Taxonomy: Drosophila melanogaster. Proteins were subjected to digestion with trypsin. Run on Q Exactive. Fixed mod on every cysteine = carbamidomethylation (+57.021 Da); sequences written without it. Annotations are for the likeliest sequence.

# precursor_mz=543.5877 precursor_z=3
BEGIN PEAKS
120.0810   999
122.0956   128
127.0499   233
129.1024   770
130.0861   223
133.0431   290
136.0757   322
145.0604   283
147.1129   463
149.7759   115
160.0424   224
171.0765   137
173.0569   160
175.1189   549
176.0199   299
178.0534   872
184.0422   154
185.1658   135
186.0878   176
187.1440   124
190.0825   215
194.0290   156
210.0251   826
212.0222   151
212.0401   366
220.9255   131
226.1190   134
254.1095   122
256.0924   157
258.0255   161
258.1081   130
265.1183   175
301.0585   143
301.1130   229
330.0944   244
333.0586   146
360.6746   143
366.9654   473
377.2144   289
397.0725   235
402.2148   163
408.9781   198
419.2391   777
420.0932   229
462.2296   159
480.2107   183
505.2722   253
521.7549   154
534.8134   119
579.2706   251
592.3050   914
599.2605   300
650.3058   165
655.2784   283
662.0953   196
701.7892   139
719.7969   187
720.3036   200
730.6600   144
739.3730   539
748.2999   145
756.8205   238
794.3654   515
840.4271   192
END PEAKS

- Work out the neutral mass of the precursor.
  The neutral mass is 1627.741 Da, from (m/z − 1.00728) × 3.

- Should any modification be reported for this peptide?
  No modification to report.

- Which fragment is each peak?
  120.08 (immonium F) | 127.05 (b2-H2O) | 145.06 (b2) | 175.12 (y1) | 256.09 (b3-H2O) | 377.21 (y3) | 505.27 (y4) | 592.31 (y5) | 739.37 (y6) | 840.43 (y7)

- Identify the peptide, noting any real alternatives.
  GSEQQTSATFSQTTR
Reliability: 0.99

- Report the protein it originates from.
  Eukaryotic translation initiation factor 4G1, isoform B (eIF4G1, A8DZ29), residues 1529 to 1543.

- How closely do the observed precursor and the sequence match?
  The calculated m/z equals 543.5885; accordingly, the error equals -1.5 ppm.